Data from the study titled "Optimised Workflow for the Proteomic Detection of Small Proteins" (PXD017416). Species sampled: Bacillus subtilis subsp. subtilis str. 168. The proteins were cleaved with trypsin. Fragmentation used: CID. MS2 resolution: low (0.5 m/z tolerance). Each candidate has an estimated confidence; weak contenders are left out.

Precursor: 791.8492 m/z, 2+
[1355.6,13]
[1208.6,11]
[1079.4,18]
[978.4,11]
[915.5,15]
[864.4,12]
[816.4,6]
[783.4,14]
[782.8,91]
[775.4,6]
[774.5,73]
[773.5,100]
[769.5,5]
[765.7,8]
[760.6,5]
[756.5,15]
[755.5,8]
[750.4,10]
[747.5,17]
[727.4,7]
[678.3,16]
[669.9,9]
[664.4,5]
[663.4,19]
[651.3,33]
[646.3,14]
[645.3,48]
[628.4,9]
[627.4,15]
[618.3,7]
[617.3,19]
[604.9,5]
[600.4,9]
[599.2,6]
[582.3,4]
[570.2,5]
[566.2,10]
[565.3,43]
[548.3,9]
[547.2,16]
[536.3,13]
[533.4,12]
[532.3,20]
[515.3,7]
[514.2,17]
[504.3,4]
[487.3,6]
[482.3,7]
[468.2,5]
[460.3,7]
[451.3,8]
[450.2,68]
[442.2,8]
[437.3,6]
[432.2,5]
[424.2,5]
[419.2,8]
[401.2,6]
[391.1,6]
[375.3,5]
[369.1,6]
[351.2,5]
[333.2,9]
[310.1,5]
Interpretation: QVFETNNVDNC(+57.02)SR
Estimated confidence: 0.99
PTMs: carbamidomethylation on C11; Formula: C63H99N21O25S; Share of listed intensity explained: 27%
Marked peaks: b3 (375.3); b4-NH3 (487.3); b4 (504.3); y4 (536.3); y10 2+ (604.9); y5 (651.3); y11 2+ (678.3); y6 (750.4); parent-H2O 2+ (782.8); b7-NH3 (816.4); y7 (864.4); b8-NH3 (915.5); y8 (978.4); y9 (1079.4); y10 (1208.6); y11 (1355.6)